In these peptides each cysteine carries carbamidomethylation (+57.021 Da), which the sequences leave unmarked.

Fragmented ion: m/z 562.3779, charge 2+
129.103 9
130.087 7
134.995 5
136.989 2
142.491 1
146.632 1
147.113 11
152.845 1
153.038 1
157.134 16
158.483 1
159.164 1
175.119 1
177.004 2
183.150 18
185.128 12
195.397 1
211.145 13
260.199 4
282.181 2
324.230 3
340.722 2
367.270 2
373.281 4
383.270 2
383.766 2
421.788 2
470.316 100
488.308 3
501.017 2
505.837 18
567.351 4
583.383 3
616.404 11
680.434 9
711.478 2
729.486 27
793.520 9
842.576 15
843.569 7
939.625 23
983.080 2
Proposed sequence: LAPLLKDILK
Probability correct: 99%
Elemental formula: C54H98N12O13
Bond coverage: 9 of 9
From protein: Protein associated with UVRAG as autophagy enhancer (RUBCNL, Q9H714)
Residues: 576-585
Species: Homo sapiens
Observed mass: 1122.741 Da
Order not fixed by the main ion series: none
Assigned peaks: 470.316 is y8²⁺, 729.486 is y6, 939.625 is y8, 505.837 is y9²⁺, 183.150 is int(PL-CO), 157.134 is a2, 842.576 is y7, 211.145 is int(PL), 185.128 is b2, 147.113 is y1, 616.404 is y5, 680.434 is int(PLLKDI), 129.103 is y1-H2O, 130.087 is y1-NH3, 373.281 is y3, 260.199 is y2, 567.351 is int(PLLKD), 324.230 is int(PLL), 488.308 is y4, 421.788 is y7²⁺, 711.478 is y6-H2O, 282.181 is b3

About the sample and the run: Species sampled: Homo sapiens. Acquired with HCD fragmentation.